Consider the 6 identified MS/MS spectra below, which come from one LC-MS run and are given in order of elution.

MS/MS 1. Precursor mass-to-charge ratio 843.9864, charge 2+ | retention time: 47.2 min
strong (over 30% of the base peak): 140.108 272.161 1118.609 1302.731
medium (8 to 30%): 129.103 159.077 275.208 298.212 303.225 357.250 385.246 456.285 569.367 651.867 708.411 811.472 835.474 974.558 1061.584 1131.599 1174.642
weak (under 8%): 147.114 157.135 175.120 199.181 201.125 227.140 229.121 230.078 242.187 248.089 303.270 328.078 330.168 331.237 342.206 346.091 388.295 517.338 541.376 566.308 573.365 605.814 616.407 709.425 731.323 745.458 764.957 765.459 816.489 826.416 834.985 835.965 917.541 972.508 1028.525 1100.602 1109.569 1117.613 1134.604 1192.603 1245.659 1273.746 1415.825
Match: TGLIK(+56.03)GSGTAEVELKK (confidence 0.90)
Monoisotopic mass: 1685.9564 Da | Intensity explained: 68% | Protein match: Pyruvate kinase PKM (PKM, P14618) | Protein's organism: Homo sapiens | Residues whose order the peaks leave open: T1-G2
Explained peaks: 129.103 y1-H2O | 147.114 y1 | 159.077 b2 | 201.125 EV-CO internal | 229.121 EV internal | 242.187 LK internal | 272.161 b3 | 275.208 y2 | 298.212 IK(+56.03) internal | 342.206 VEL internal | 357.250 a4 | 385.246 b4 | 388.295 y3 | 517.338 y4 | 541.376 a5 | 569.367 b5 | 616.407 y5 | 651.867 y12++ | 708.411 y13++ | 745.458 y6 | 764.957 y14++ | 765.459 y14++ isotope | 816.489 y7 | 834.985 prec-H2O++ | 835.474 prec-NH3++ | 917.541 y8 | 974.558 y9 | 1061.584 y10 | 1100.602 y11-H2O | 1118.609 y11 | 1302.731 y12 | 1415.825 y13

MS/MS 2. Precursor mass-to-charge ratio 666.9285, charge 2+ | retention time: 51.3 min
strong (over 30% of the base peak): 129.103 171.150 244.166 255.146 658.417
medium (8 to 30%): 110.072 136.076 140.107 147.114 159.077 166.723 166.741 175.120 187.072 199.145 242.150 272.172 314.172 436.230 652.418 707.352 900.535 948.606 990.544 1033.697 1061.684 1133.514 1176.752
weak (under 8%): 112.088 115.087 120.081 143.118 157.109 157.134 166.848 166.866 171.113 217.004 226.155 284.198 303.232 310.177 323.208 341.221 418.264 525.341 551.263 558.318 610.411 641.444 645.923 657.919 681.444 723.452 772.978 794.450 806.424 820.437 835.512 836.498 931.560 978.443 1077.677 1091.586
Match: RVGLK(+56.03)APGIIPR (confidence 0.90)
Monoisotopic mass: 1331.8401 Da | Intensity explained: 42% | Protein match: ATP synthase F(1) complex subunit alpha, mitochondrial (ATP5F1A, P25705) | Protein's organism: Homo sapiens | Residues whose order the peaks leave open: G3-K5, P7-G8
Explained peaks: 112.088 R-NH3 immonium | 157.109 y1-H2O | 175.120 y1 | 255.146 y2-NH3 | 272.172 y2 | 284.198 GII internal | 341.221 b6++ | 418.264 b8++ | 610.411 b5 | 652.418 y6 | 657.919 prec-H2O++ | 658.417 prec-NH3++ | 681.444 b6 | 723.452 y7 | 835.512 b8 | 931.560 b9-NH3 | 948.606 b9 | 1033.697 a10 | 1061.684 b10 | 1077.677 y10 | 1176.752 y11

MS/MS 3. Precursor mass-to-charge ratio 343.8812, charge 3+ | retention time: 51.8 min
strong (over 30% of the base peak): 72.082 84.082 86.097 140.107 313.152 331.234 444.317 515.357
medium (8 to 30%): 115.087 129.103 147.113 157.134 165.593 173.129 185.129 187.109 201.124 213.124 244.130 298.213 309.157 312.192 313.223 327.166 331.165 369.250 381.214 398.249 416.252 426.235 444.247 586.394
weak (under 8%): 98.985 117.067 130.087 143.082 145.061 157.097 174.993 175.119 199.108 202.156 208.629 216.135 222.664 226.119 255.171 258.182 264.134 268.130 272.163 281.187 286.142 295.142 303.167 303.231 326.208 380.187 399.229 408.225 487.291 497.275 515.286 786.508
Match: SGVSLAALK(+56.03)K (confidence 0.90)
Monoisotopic mass: 1028.6230 Da | Intensity explained: 77% | Residues whose order the peaks leave open: S1-G2
Explained peaks: 72.082 V immonium | 84.082 K-NH3 immonium | 86.097 L/I immonium | 115.087 AA-CO internal | 117.067 a2 | 129.103 y1-H2O | 130.087 y1-NH3 | 143.082 AA internal | 145.061 b2 | 147.113 y1 | 157.097 GV internal | 157.134 LA-CO internal | 173.129 SL-CO internal | 185.129 LA internal | 187.109 VS internal | 201.124 SL internal | 216.135 a3 | 222.664 y3++ | 226.119 b3-H2O | 244.130 b3 | 258.182 y4++ | 272.163 SLA internal | 298.213 LK(+56.03) internal | 303.167 a4 | 313.152 b4-H2O | 313.223 y2-H2O | 331.165 b4 | 331.234 y2 | 369.250 ALK(+56.03) internal | 416.252 a5 | 426.235 b5-H2O | 444.247 b5 | 444.317 y3 | 487.291 a6 | 497.275 b6-H2O | 515.286 b6 | 515.357 y4 | 586.394 y5 | 786.508 y7

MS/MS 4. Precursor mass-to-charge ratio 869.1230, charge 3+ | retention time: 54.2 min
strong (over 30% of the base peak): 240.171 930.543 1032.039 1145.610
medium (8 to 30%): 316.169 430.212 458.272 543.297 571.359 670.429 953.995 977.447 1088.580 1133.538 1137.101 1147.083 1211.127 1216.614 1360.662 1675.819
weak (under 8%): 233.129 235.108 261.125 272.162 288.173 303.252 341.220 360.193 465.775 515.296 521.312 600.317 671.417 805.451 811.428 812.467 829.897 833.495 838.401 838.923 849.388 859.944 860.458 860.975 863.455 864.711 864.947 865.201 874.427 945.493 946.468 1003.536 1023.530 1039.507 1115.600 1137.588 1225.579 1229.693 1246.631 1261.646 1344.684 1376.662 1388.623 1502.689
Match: K(+56.03)MNLGVGAYRDDNGKPYVLPSVR (confidence 0.90)
Monoisotopic mass: 2604.3482 Da | Intensity explained: 66% | Protein match: Aspartate aminotransferase, mitochondrial (GOT2, P00505) | Protein's organism: Homo sapiens | Residues whose order the peaks leave open: G7-D11, N13-K15, P20-R23
Explained peaks: 233.129 PY-CO internal | 235.108 AY internal | 261.125 PY internal | 288.173 a2 | 316.169 b2 | 360.193 PYV internal | 430.212 b3 | 458.272 y4 | 465.775 y8++ | 521.312 y9-NH3++ | 543.297 b4 | 571.359 y5 | 600.317 b5 | 670.429 y6 | 829.897 b15-NH3++ | 833.495 y7 | 863.455 prec-NH3+++ | 930.543 y8 | 945.493 y17-NH3++ | 953.995 y17++ | 1003.536 y18++ | 1023.530 y19-NH3++ | 1032.039 y19++ | 1088.580 y20++ | 1137.101 y21-NH3++ | 1145.610 y21++ | 1211.127 y22++ | 1229.693 y11 | 1261.646 b11 | 1376.662 b12 | 1675.819 b15

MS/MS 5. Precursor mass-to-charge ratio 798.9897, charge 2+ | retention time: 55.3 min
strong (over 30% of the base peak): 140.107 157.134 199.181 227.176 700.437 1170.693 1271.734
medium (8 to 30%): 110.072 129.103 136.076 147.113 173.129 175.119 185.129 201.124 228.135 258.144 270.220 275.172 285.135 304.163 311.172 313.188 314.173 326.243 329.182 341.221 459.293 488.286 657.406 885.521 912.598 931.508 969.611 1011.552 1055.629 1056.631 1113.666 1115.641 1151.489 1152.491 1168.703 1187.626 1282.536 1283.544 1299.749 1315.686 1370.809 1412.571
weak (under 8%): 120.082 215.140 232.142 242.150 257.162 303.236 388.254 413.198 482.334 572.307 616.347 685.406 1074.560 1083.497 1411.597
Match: ILVTGGSGLVGK(+56.03)AIQK (confidence 0.90)
Monoisotopic mass: 1595.9610 Da | Intensity explained: 58% | Protein match: GDP-L-fucose synthase (GFUS, Q13630) | Protein's organism: Homo sapiens | Residues whose order the peaks leave open: L9-V10, G11-K12
Explained peaks: 129.103 y1-H2O | 147.113 y1 | 157.134 AI-CO internal | 173.129 VT-CO internal | 185.129 AI internal | 199.181 a2 | 201.124 VT internal | 227.176 b2 | 242.150 GK(+56.03) internal | 257.162 y2-H2O | 258.144 y2-NH3 | 275.172 y2 | 313.188 GK(+56.03)A internal | 326.243 b3 | 341.221 VGK(+56.03) internal | 388.254 y3 | 459.293 y4 | 700.437 y6 | 912.598 y8 | 969.611 y9 | 1056.631 y10 | 1113.666 y11 | 1170.693 y12 | 1271.734 y13 | 1370.809 y14

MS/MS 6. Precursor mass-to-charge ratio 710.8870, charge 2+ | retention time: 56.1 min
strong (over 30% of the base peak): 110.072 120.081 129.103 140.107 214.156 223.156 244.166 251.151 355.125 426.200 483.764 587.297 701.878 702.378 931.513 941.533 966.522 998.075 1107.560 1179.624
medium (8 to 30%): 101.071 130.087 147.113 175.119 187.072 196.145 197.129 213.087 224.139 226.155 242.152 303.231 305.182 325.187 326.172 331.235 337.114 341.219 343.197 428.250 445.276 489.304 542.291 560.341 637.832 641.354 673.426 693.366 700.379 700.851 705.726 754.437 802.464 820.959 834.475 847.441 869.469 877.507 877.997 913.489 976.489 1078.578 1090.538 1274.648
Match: RAPFDLFENK(+56.03)K (confidence 0.90)
Monoisotopic mass: 1419.7510 Da | Intensity explained: 27% | Residues whose order the peaks leave open: R1-D5
Explained peaks: 120.081 F immonium | 129.103 y1-H2O | 130.087 y1-NH3 | 147.113 y1 | 331.235 y2 | 428.250 y3-NH3 | 445.276 y3 | 587.297 b5 | 637.832 b10++ | 700.379 b6 | 701.878 prec-H2O++ | 702.378 prec-NH3++ | 834.475 y6 | 847.441 b7 | 976.489 b8 | 1090.538 b9 | 1274.648 b10

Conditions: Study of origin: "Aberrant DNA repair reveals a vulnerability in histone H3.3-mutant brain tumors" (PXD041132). The sample derives from Homo sapiens. Proteolysis was carried out with trypsin. The spectra come from Q Exactive HF, and fragmentation was by HCD.